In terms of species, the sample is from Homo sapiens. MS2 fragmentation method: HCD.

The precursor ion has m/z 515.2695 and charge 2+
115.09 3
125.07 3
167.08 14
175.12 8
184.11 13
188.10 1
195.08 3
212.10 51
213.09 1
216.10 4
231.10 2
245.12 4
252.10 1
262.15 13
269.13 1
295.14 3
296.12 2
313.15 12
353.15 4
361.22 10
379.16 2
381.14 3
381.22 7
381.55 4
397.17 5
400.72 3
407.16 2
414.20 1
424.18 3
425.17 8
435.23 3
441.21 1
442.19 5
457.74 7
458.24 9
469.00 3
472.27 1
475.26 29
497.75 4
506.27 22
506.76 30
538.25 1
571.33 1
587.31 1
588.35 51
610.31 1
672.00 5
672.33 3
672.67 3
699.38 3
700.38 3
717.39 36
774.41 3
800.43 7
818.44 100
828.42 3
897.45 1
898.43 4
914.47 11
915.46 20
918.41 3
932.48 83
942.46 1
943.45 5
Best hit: PNTELNVSR
Reliability: almost certain, 99%
Alternatives: nothing close
Modified residues: none
Calculated mass: 1028.5251 Da
Precursor error: -0.6 ppm
Matched intensity: 85%
Bonds covered: 8 of 8
Assigned peaks: 175.12 y1, 184.11 a2, 188.10 internal-NT-CO, 195.08 b2-NH3, 212.10 b2, 213.09 internal-TE-H2O, 216.10 internal-NT, 231.10 internal-TE, 245.12 y2-NH3, 262.15 y2, 295.14 b3-H2O, 296.12 b3-NH3, 313.15 b3, 361.22 y3, 400.72 y7-H2O++, 414.20 a4, 424.18 b4-H2O, 425.17 b4-NH3, 442.19 b4, 457.74 y8-H2O++, 458.24 y4-NH3, 475.26 y4, 506.27 precursor-H2O++, 506.76 precursor-NH3++, 538.25 b5-NH3, 571.33 y5-NH3, 588.35 y5, 699.38 y6-H2O, 717.39 y6, 800.43 y7-H2O, 818.44 y7, 914.47 y8-H2O, 915.46 y8-NH3, 932.48 y8